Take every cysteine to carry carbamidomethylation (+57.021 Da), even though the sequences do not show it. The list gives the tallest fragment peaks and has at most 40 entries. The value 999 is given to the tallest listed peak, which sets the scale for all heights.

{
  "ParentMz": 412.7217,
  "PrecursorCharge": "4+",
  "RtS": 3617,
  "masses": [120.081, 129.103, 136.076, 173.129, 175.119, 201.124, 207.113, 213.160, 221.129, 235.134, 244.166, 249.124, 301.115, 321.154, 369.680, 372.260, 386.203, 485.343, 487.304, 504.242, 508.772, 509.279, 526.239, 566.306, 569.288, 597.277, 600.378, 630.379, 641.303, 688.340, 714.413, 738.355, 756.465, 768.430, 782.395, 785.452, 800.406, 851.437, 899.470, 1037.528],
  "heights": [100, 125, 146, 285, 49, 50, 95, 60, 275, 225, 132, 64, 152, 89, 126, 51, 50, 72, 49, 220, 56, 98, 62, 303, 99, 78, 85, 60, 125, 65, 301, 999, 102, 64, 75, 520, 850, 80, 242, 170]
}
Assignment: SGQKPIWIPHAEER
Assignment confidence: fairly confident
Mods: none | Monoisotopic mass: 1646.8529 Da | Precursor error: +2.9 ppm | Share of listed intensity explained: 27% | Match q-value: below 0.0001 | From protein: holo-[acyl-carrier-protein] synthase (BN1205_031430, B9PZJ0) | Protein positions: 128-141 | Taxon: Toxoplasma gondii | Residues whose order the peaks leave open: S1-I6, A11-E13
Matched peaks:
mz,ion
175.119,y1
321.154,y5 2+
369.680,y6 2+
504.242,y4
641.303,y5
738.355,y6
851.437,y7
1037.528,y8

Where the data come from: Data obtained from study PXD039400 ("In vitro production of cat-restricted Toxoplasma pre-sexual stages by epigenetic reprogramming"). Species listed for the study: Homo sapiens and Toxoplasma gondii RH. Infected human fibroblasts were lysed in cell lysis buffer. Proteins were stacked on a NuPAGE gel and digested in-gel with trypsin. NanoLC-MS/MS used a 200 cm µPAC column, a 360-min gradient and a Q Exactive HF. Recorded for this sample: strain: RH AP2XII-1 mAID / AP2XI-2 mAID; material: infected human foreskin fibroblast cells; genotype: AP2XII-1 and AP2XI-2 conditional double knockdown (auxin-inducible degron); treatment: indole-3-acetic acid (AP2 depletion); time: 48 h; medium: DMEM with 10% fetal bovine serum. For digestion, trypsin was used. For these measurements the instrument was Q Exactive HF.